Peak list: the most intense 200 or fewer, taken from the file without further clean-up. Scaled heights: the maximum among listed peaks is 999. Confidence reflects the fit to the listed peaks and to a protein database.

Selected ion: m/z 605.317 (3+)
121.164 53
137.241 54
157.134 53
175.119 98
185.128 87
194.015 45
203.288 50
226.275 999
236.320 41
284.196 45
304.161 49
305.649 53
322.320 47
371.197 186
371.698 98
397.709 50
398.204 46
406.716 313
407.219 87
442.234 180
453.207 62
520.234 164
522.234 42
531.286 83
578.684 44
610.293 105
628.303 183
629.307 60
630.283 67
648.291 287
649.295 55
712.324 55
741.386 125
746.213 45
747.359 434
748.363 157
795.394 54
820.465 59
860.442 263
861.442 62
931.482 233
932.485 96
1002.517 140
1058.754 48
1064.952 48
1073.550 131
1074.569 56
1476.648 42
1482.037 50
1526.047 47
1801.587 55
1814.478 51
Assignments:
175.119 → y(1) +R
304.161 → y(2) +E
520.234 → y(4) +SE
648.291 → y(5) +Q
747.359 → y(6) +V
860.442 → y(7) +L
931.482 → y(8) +A
1002.517 → y(9) +A
1073.550 → y(10) +A
628.303 → b(7)
741.386 → b(8) +L
630.283 → y(5)-H2O
453.207 → b(5)-NH3
610.293 → b(7)-H2O
795.394 → b(9)-NH3
157.134 → int(AL-CO)
185.128 → int(AL)
284.196 → int(ALV)
629.307 → b(7) 13C
649.295 → y(5) 13C
748.363 → y(6) 13C
861.442 → y(7) 13C
932.485 → y(8) 13C
Peptide candidates:
1) QQAAASALAAALVQSEER: 0.99
Modifications: none
Elemental formula: C75H128N24O28
Calculated mass: 1812.9330 Da
Matched intensity: 50%
Backbone bonds with an ion: 10 of 17
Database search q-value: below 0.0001
Source protein: Uncharacterized protein (CHLRE_09g417200v5, A8J538)
Location: 97-114

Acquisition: Species listed for the study: Synechocystis sp. PCC 6803 and Chlamydomonas reinhardtii. Sample details: extract: co-immunoprecipitation eluate, in-gel trypsin digest. Digestion enzyme: trypsin. Fragmentation mode: HCD.